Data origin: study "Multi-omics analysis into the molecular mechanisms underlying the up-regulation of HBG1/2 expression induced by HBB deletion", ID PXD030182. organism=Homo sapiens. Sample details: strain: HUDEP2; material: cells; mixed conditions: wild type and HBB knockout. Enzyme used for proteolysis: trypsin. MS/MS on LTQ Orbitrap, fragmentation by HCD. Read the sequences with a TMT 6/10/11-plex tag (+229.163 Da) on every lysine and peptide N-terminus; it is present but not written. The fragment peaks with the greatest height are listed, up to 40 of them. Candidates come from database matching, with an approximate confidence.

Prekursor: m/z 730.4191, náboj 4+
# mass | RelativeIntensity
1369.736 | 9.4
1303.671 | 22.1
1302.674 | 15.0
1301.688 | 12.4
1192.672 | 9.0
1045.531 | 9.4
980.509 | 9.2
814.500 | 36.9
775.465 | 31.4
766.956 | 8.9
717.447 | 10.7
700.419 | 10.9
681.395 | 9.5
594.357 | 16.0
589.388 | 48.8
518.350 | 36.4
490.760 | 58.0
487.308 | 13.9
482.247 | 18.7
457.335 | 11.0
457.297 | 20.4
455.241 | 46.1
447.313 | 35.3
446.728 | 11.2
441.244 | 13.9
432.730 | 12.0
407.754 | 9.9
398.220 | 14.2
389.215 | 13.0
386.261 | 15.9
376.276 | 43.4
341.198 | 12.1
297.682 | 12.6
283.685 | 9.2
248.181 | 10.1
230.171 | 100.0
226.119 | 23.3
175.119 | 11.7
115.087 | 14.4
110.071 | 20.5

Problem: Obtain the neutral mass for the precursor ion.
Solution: 2917.647 Da, found by subtracting 1.00728 from the m/z and multiplying the difference by 4.

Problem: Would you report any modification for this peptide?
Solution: None.

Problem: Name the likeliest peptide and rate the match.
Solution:
1. INHSNNAIVKPPEMTPQAAAK	0.99

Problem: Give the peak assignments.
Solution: imm(H) at 110.071, PQ internal at 226.119, whole tag at 230.171, b3^2 at 297.682, b4^2 at 341.198, y1 at 376.276, b5-H2O^2 at 389.215, b5^2 at 398.220, y6^2 at 407.754, b6-NH3^2 at 446.728, y2 at 447.313, b6^2 at 455.241, b2 at 457.297, VK internal at 457.335, b7-NH3^2 at 482.247, b7^2 at 490.760, y3 at 518.350, y4 at 589.388, b3 at 594.357, b4 at 681.395, y5-NH3 at 700.419, y5 at 717.447, b10-NH3^2 at 766.956, b10^2 at 775.465, y6 at 814.500, b7 at 980.509, b9 at 1192.672, y11 at 1369.736

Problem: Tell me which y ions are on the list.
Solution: y1, y2, y3, y4, y5, y6 and y11.

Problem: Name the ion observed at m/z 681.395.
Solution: The peak at m/z 681.395 is assigned to b4, which represents the first 4 residues (INHS), charge 1+.

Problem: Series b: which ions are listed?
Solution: b2, b3, b4, b5, b6, b7, b9 and b10.

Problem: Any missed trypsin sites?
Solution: Missed cleavages: none.